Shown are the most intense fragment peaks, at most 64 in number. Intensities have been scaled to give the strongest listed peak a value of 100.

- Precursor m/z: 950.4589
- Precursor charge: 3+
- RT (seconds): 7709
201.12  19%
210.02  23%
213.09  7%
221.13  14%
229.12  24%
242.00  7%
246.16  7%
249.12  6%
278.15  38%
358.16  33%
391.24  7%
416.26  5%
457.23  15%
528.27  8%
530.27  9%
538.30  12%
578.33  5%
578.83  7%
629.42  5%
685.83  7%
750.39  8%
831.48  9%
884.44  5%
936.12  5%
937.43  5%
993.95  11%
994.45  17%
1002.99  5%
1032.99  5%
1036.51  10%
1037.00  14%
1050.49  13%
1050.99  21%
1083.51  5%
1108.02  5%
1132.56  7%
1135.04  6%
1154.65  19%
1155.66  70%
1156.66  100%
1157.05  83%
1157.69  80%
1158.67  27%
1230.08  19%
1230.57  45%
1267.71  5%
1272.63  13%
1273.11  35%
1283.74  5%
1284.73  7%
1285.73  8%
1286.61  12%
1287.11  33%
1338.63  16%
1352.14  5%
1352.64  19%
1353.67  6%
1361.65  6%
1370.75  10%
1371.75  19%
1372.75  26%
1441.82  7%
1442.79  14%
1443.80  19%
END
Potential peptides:
- TFTGYPMREMRPGYGQNLPDFIMK: high
Mods: none | Elemental formula: C128H193N33O35S3 | Calculated monoisotopic mass: 2848.3499 Da | Precursor error: +1.7 ppm | Cleavages seen: 9 of 23 | Neutral mass: 2848.355 Da
Fragment matches: 278.15 -> y2, 391.24 -> y3, 538.30 -> y4, 750.39 -> y6, 249.12 -> b2, 1083.51 -> b9, 685.83 -> b11^2, 993.95 -> b17^2, 1050.49 -> b18^2, 1230.08 -> b21^2, 1286.61 -> b22^2, 1352.14 -> b23^2, 937.43 -> b8-NH3, 1352.64 -> b11-H2O, 221.13 -> a2, 994.45 -> b17^2 isotope, 1050.99 -> b18^2 isotope, 1287.11 -> b22^2 isotope
Probably co-isolated: DLEVASQPQVSDVLAVAR [z=2] - 229.12 -> b2, 246.16 -> y2, 358.16 -> b3, 416.26 -> y4, 457.23 -> b4, 528.27 -> b5, 1154.65 -> y11

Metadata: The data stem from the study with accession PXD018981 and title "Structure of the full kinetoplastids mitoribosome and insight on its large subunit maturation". Species in the dataset: Leishmania tarentolae and Trypanosoma cruzi cruzi. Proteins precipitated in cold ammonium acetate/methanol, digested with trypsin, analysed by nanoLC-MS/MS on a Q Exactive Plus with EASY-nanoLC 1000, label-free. The enzyme used for digestion was trypsin.